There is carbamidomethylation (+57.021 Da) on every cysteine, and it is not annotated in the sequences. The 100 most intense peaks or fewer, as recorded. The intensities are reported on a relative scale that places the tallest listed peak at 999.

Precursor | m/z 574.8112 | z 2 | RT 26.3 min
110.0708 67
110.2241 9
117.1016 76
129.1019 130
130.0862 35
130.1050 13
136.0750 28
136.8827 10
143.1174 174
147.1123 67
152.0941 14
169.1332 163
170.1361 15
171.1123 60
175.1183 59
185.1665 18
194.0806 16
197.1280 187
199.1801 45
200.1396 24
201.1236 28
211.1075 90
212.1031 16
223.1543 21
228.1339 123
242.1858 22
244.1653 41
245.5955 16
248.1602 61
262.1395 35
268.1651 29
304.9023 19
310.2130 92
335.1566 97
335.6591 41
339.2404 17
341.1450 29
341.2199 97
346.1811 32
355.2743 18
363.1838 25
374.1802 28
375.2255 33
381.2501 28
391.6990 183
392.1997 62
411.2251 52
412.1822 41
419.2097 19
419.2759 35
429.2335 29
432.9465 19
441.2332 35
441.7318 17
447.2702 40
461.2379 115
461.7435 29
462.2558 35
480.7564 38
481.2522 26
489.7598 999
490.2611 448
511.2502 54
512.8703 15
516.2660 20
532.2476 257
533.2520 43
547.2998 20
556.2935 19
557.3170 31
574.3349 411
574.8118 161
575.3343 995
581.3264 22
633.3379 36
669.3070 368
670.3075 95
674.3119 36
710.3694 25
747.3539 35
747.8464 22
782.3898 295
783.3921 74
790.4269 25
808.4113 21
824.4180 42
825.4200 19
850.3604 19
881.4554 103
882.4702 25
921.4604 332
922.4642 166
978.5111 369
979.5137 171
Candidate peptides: {"AVPVLHGEGNR": "99%"}
Modified residues: none; Error: -1.7 ppm; Share of listed intensity explained: 55%; Backbone bonds with an ion: 7 of 10; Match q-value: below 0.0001; Species: Homo sapiens; Order not fixed by the main ion series: A1-V2, G7-E8, G9-N10
Annotated peaks: imm. H = 110.0708; a2 = 143.1174; int(VP-28) = 169.1332; int(VP-28) iso1 = 170.1361; b2 = 171.1123; y1 = 175.1183; int(VP) = 197.1280; b3 = 268.1651; int(PVL) = 310.2130; y6(2+) = 335.1566; y6(2+) iso1 = 335.6591; y3 = 346.1811; y7(2+) = 391.6990; y7(2+) iso1 = 392.1997; y8(2+) = 441.2332; y8(2+) iso1 = 441.7318; int(PVLH) = 447.2702; y9-18(2+) = 480.7564; y9(2+) = 489.7598; y9(2+) iso1 = 490.2611; y5 = 532.2476; y5 iso1 = 533.2520; precursor(2+) = 574.8118; int(PVLHGE) = 633.3379; y6 = 669.3070; y6 iso1 = 670.3075; y7 = 782.3898; y7 iso1 = 783.3921; y8 = 881.4554; y9 = 978.5111; y9 iso1 = 979.5137

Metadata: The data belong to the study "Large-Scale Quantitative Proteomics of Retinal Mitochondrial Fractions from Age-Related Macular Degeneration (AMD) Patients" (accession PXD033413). The analysed material came from Homo sapiens. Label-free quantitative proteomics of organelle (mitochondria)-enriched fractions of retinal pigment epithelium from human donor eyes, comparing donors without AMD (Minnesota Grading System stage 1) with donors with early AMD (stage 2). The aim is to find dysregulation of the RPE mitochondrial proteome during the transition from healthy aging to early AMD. Sample conditions: material: retinal pigment epithelium, organelle-enriched fraction; clinical group: early AMD (Minnesota Grading System stage 2). Proteins were subjected to digestion with trypsin. The measurements were made on Orbitrap Fusion Lumos.